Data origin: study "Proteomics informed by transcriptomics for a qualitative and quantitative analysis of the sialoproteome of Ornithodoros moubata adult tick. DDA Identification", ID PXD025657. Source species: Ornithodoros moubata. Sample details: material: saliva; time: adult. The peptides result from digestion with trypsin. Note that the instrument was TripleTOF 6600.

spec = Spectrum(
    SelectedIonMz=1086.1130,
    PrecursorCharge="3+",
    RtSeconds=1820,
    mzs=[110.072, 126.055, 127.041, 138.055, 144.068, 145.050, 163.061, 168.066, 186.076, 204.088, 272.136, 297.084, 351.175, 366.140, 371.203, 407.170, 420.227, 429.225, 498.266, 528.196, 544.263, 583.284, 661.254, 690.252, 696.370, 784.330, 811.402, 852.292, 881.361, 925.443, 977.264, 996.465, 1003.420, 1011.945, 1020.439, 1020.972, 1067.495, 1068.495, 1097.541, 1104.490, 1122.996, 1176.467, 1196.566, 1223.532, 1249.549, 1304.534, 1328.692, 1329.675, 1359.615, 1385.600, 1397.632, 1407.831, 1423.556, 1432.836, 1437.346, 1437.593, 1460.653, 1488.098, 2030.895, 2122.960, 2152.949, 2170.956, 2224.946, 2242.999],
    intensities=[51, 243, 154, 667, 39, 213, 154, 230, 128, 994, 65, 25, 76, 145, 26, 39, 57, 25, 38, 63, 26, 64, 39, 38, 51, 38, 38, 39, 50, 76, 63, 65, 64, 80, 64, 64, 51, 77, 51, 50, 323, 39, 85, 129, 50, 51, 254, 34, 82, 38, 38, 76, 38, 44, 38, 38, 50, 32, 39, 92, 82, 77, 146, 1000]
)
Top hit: VNHN(+1216.42)DTYEAANDIYSWK
Est. probability: 90%
Precursor mass error: -2.4 ppm
Source protein: Phospholipase A2 (M9W8K4)
Fragment annotation: 420.227 = y3; 583.284 = y4; 696.370 = y5; 811.402 = y6; 925.443 = y7; 996.465 = y8; 1067.495 = y9; 1196.566 = y10; 1359.615 = y11; 1460.653 = y12; 351.175 = b3; 138.055 = oxonium HexNAc fragment; 144.068 = oxonium HexNAc fragment; 168.066 = oxonium HexNAc-2H2O; 186.076 = oxonium HexNAc-H2O; 204.088 = oxonium HexNAc; 366.140 = oxonium HexHexNAc; 528.196 = oxonium Hex2HexNAc; 1020.439 = Y0²⁺; 1223.532 = Y2²⁺; 1385.600 = Y4²⁺; 2242.999 = Y1; 110.072 = imm H